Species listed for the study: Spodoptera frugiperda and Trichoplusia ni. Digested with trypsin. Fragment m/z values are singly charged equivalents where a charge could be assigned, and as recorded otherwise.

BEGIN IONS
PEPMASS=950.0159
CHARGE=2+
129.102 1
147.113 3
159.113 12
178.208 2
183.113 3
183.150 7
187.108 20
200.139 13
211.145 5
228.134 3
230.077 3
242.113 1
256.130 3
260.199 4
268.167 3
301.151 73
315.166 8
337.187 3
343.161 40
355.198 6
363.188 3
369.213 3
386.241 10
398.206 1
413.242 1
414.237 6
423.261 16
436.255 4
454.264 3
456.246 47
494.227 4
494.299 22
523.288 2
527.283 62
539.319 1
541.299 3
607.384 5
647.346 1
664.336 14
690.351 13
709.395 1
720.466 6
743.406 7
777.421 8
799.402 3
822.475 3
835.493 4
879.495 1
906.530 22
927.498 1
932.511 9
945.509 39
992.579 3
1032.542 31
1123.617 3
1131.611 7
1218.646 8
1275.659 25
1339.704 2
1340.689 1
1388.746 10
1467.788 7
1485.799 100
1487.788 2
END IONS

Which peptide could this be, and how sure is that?
SVNIPLGSVSPALGLMTDK
Certainty: near certain

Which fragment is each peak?
129.102 -> y1-H2O | 147.113 -> y1 | 159.113 -> a2 | 183.150 -> IP-CO internal | 187.108 -> b2 | 200.139 -> NI-CO internal | 211.145 -> IP internal | 228.134 -> NI internal | 256.130 -> SPA internal | 268.167 -> PLG internal | 301.151 -> b3 | 355.198 -> PLGS internal | 363.188 -> y3 | 369.213 -> SPAL internal | 386.241 -> a4 | 414.237 -> b4 | 454.264 -> PLGSV internal | 494.227 -> y4 | 541.299 -> PLGSVS internal | 664.336 -> y6 | 743.406 -> y15++ | 777.421 -> y7 | 927.498 -> y9-H2O | 945.509 -> y9 | 1032.542 -> y10 | 1131.611 -> y11 | 1218.646 -> y12 | 1275.659 -> y13 | 1388.746 -> y14 | 1467.788 -> y15-H2O | 1485.799 -> y15

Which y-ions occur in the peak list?
y1, y3, y4, y6, y7, y9, y10, y11, y12, y13, y14 and y15.